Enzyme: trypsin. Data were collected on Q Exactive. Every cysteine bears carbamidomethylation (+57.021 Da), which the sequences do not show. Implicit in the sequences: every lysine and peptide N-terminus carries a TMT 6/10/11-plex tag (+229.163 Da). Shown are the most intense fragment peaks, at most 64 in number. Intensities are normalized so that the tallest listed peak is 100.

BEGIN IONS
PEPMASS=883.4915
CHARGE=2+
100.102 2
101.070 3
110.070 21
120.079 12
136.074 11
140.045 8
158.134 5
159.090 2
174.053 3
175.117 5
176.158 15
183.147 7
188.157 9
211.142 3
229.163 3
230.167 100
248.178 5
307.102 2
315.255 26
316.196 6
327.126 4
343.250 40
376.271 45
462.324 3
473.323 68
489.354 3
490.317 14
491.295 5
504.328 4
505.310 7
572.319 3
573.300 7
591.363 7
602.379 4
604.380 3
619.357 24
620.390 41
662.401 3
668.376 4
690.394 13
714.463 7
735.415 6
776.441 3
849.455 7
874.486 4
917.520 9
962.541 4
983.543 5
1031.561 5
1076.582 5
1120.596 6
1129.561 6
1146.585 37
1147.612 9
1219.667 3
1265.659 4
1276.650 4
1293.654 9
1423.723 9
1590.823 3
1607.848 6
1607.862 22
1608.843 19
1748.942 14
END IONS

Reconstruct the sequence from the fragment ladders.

With m/z 883.4915 and charge 2+, the precursor has a neutral mass of 1764.968 Da.

The y series is read from the C-terminus and starts from water plus a proton (19.018):
y1 376.271: +357.253 = K(+229.16)
y2 473.323: +97.052 = P
y3 620.390: +147.067 = F
y4 735.415: +115.025 = D
y5 849.455: +114.040 = N
y6 962.541: +113.086 = L/I
y7 1076.582: +114.041 = N
y8 1147.612: +71.030 = A
y9 1276.650: +129.038 = E
y10 1423.723: +147.073 = F
Taking the last y ion from MH+ leaves 342.25 = L/I with the terminal +229.16

Reading from the N-terminal end, the b series starts at a proton (1.007):
b1 343.250: +342.243 = L/I with the terminal +229.16
b2 490.317: +147.067 = F
b3 619.357: +129.040 = E
b4 690.394: +71.037 = A
b6 917.520: +227.126 = a gap that fits A + R, or L/I + N, or Q + V (order open)
b7 1031.561: +114.041 = N
b8 1146.585: +115.024 = D
b9 1293.654: +147.069 = F
Step from the final b ion to the whole peptide (MH+ - H2O): 454.31 = a gap that fits K(+229.16) + P (order open)

The spectrum matches IFEANLNDFPK, whose calculated mass is 1764.982 Da. Caveat: nothing in these steps tells L from I.

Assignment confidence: high
Peaks accounted for:
y1 376.271
y2 473.323
y3 620.390
y4 735.415
y5 849.455
y6 962.541
y7 1076.582
y8 1147.612
y9 1276.650
y10 1423.723
b1 343.250
b2 490.317
b3 619.357
b4 690.394
b6 917.520
b7 1031.561
b8 1146.585
b9 1293.654
y3-H2O 602.379
b8-NH3 1129.561
a1 315.255
a2 462.324
a3 591.363
a4 662.401
a9 1265.659
precursor-H2O++ 874.486
imm. F 120.079
intact tag 230.167